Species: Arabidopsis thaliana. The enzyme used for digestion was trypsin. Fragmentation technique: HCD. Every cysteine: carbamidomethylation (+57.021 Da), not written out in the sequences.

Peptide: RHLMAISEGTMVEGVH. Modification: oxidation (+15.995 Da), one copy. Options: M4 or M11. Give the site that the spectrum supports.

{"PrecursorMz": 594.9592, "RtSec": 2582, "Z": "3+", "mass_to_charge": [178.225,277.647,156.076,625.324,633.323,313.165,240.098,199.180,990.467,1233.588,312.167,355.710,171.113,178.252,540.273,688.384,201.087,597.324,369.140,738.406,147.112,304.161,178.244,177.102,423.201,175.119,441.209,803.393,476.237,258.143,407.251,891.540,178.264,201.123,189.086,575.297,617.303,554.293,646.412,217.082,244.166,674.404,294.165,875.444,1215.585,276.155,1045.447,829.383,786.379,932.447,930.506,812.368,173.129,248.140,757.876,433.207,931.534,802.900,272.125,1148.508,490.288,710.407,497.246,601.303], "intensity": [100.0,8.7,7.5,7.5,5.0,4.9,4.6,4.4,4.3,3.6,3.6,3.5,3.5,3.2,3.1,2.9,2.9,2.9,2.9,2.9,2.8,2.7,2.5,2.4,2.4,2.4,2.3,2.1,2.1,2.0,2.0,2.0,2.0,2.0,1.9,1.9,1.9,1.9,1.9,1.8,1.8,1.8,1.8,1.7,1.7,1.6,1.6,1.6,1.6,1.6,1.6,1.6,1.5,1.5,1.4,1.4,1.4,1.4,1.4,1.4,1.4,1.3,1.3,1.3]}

The modified site is M4, giving RHLM[+15.9949]AISEGTMVEGVH. b4(2+) at 277.647, b5(2+) at 313.165 and b5 at 625.324 will fit M4 but will not fit M11.

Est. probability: 99%
Peak identities: 156.076 is y1 | 276.155 is b2-H2O | 277.647 is b4(2+) | 294.165 is b2 | 304.161 is b5-H2O(2+) | 312.167 is y3 | 313.165 is b5(2+) | 407.251 is b3 | 423.201 is y4-H2O | 441.209 is y4 | 490.288 is b4-CH4SO | 497.246 is b9-H2O(2+) | 540.273 is y5 | 554.293 is b4 | 597.324 is a5 | 625.324 is b5 | 674.404 is b6-CH4SO | 710.407 is a6 | 738.406 is b6 | 829.383 is y8